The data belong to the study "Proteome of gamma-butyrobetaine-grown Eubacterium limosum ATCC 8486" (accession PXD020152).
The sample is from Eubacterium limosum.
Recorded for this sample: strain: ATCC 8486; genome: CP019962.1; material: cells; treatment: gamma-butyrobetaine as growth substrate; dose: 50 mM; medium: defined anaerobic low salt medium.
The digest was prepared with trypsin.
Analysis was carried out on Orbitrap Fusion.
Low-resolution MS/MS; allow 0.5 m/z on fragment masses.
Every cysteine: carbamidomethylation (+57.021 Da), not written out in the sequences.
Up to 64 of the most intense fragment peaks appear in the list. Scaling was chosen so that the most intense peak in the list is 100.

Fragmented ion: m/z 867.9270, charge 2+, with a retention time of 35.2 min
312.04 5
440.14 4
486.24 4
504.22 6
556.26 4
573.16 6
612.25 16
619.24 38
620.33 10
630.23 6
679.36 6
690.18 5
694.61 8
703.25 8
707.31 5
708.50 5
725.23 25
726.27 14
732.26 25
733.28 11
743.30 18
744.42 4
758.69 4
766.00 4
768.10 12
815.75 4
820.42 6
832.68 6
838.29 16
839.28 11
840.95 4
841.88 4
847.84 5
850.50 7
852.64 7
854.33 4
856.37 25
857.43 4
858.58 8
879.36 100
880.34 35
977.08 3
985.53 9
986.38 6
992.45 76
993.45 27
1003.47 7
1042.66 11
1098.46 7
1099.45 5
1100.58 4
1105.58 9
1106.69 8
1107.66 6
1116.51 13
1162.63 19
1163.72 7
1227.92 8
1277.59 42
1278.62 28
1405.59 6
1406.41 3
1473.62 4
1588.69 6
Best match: EAEQN(deam)GIIFIDEIDK
Estimated probability: 0.99
Molecular formula: C76H119N17O29
Calculated monoisotopic mass: 1733.8360 Da
Explained intensity: 80%
Backbone bonds with an ion: 11 of 14
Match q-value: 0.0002
Measured neutral mass: 1733.839 Da
Residues the ladder does not order: E1-A2, E12-I13, D14-K15
Identified fragments:
y4: 504.22
y5: 619.24
y6: 732.26
y7: 879.36
y8: 992.45
y9: 1105.58
y10: 1162.63
y11: 1277.59
y12: 1405.59
y12^2: 703.25
y13^2: 768.10
b5: 573.16
b6: 630.23
b7: 743.30
b8: 856.37
b9: 1003.47
b10: 1116.51
b13: 1473.62
y4-H2O: 486.24
b3-H2O: 312.04
b5-NH3: 556.26
b6-H2O: 612.25
b7-H2O: 725.23
b8-H2O: 838.29
b9-H2O: 985.53
b10-H2O: 1098.46
y5 iso1: 620.33
y6 iso1: 733.28
b7 iso1: 744.42
b8-H2O iso1: 839.28
b8 iso1: 857.43
y7 iso1: 880.34
y8 iso1: 993.45
y9 iso1: 1106.69
y10 iso1: 1163.72
y11 iso1: 1278.62
y12 iso1: 1406.41